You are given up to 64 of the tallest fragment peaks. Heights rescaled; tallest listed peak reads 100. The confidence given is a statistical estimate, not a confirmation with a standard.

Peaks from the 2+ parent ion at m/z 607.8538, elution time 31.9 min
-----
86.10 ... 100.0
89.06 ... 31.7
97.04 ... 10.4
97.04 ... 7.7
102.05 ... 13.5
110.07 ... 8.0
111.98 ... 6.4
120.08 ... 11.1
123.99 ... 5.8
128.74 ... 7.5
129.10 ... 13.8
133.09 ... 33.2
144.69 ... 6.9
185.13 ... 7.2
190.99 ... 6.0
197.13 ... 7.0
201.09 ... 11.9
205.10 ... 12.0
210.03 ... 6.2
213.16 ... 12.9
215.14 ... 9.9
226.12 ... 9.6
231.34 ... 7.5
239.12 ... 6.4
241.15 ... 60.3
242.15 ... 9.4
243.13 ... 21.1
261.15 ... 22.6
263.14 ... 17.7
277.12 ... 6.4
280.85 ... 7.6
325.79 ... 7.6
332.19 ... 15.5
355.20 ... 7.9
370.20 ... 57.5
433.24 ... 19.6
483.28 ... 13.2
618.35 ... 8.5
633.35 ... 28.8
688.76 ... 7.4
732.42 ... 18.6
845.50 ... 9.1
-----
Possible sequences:
1. (fo)-VLELVSITANK (confidence 90%)
Modified residues: formylation on the N-terminus; Chemical formula: C54H95N13O18; Theoretical neutral mass: 1213.6918 Da; Precursor mass error: +1.0 ppm; Bond coverage: 7 of 10; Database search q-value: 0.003; Protein: Serine hydroxymethyltransferase, mitochondrial (SHMT2, P34897); Position in protein: 399-409; Protein's organism: Homo sapiens; Residues whose order the peaks leave open: V1-L2, S6-I7, N10-K11
Explained peaks:
-----
86.10 ... 100.0 [imm L/I]
89.06 ... 31.7 [none]
97.04 ... 10.4 [none]
97.04 ... 7.7 [none]
102.05 ... 13.5 [imm E]
110.07 ... 8.0 [none]
111.98 ... 6.4 [none]
120.08 ... 11.1 [none]
123.99 ... 5.8 [none]
128.74 ... 7.5 [none]
129.10 ... 13.8 [y1-H2O]
133.09 ... 33.2 [none]
144.69 ... 6.9 [none]
185.13 ... 7.2 [none]
190.99 ... 6.0 [none]
197.13 ... 7.0 [internal IT-H2O]
201.09 ... 11.9 [none]
205.10 ... 12.0 [none]
210.03 ... 6.2 [none]
213.16 ... 12.9 [a2]
215.14 ... 9.9 [internal IT]
226.12 ... 9.6 [none]
231.34 ... 7.5 [none]
239.12 ... 6.4 [none]
241.15 ... 60.3 [b2]
242.15 ... 9.4 [none]
243.13 ... 21.1 [internal LE]
261.15 ... 22.6 [y2]
263.14 ... 17.7 [none]
277.12 ... 6.4 [none]
280.85 ... 7.6 [none]
325.79 ... 7.6 [none]
332.19 ... 15.5 [y3]
355.20 ... 7.9 [none]
370.20 ... 57.5 [b3]
433.24 ... 19.6 [y4]
483.28 ... 13.2 [b4]
618.35 ... 8.5 [none]
633.35 ... 28.8 [y6]
688.76 ... 7.4 [none]
732.42 ... 18.6 [y7]
845.50 ... 9.1 [y8]
-----

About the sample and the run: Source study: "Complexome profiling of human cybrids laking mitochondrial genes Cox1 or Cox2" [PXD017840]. The analysed material came from Homo sapiens. Peptides were generated by digestion with trypsin. These are HCD spectra acquired on Q Exactive.